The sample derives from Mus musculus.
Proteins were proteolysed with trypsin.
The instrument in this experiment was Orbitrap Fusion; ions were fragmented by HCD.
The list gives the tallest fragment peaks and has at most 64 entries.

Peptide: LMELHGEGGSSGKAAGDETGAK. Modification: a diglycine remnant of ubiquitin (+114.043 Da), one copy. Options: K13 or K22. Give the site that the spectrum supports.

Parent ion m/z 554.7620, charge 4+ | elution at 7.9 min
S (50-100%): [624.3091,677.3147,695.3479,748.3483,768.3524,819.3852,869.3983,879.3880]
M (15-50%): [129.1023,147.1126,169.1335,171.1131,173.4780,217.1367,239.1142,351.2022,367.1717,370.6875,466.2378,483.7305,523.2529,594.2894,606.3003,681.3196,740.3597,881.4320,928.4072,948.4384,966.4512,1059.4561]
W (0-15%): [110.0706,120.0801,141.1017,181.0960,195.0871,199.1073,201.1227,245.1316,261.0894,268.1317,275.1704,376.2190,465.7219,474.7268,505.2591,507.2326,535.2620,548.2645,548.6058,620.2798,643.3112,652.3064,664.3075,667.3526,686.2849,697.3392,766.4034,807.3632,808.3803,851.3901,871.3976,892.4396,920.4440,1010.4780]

y7 at 677.3147, y8 at 748.3483 and y9 at 819.3852 can be explained by K13 but not by K22. Site assignment: K13 (LMELHGEGGSSGK[GG]AAGDETGAK).

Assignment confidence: 99%
Peak assignments:
mz,ion
110.0706,immonium H
129.1023,y1-H2O
147.1126,y1
201.1227,y2-NH3
217.1367,a2
245.1316,b2
275.1704,y3
376.2190,y4
505.2591,y5
594.2894,y12-H2O++
606.3003,b5-H2O
620.2798,y6
624.3091,b5
677.3147,y7
748.3483,y8
768.3524,y16++
819.3852,y9